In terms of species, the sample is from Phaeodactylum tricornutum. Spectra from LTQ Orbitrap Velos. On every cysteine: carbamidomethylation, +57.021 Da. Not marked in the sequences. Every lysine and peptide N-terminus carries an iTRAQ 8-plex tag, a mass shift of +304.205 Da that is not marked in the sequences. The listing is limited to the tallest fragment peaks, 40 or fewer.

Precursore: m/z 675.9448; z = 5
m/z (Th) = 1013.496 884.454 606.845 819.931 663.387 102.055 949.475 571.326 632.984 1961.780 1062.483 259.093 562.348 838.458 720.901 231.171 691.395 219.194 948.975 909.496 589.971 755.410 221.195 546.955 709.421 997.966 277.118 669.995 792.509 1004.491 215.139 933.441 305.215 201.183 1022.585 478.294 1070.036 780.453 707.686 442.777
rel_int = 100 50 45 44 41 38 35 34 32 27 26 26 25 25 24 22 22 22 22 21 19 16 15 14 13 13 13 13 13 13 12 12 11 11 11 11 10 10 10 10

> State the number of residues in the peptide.
Peptide length = 21 residues.

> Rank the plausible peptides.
{"M[Oxidation]KAGEALDS[Phospho]EEEELAFEKELV": "near certain, 99%"}

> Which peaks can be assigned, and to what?
231.171 [y2+], 792.509 [y4+], 691.395 [y9++], 442.777 [b2++], 478.294 [b3++], 571.326 [b5++], 606.845 [b6++], 663.387 [b7++], 720.901 [b8++], 933.441 [b11++], 997.966 [b12++], 1062.483 [b13++], 755.410 [b9-H3PO4++], 819.931 [b10-H3PO4++], 884.454 [b11-H3PO4++], 948.975 [b12-H3PO4++], 1013.496 [b13-H3PO4++], 1070.036 [b14-H3PO4++], 259.093 [internal-EE], 277.118 [internal-FE], 562.348 [internal-EK], 709.421 [internal-FEK], 780.453 [internal-AFEK], 838.458 [internal-FEKE], 102.055 [immonium E], 305.215 [tag ion], 949.475 [b12-H3PO4++ 13C]

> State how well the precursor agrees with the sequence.
The m/z should be 675.9467 in theory, so the error is -2.8 ppm.

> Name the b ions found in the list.
b2, b3, b5, b6, b7, b8, b11, b12 and b13.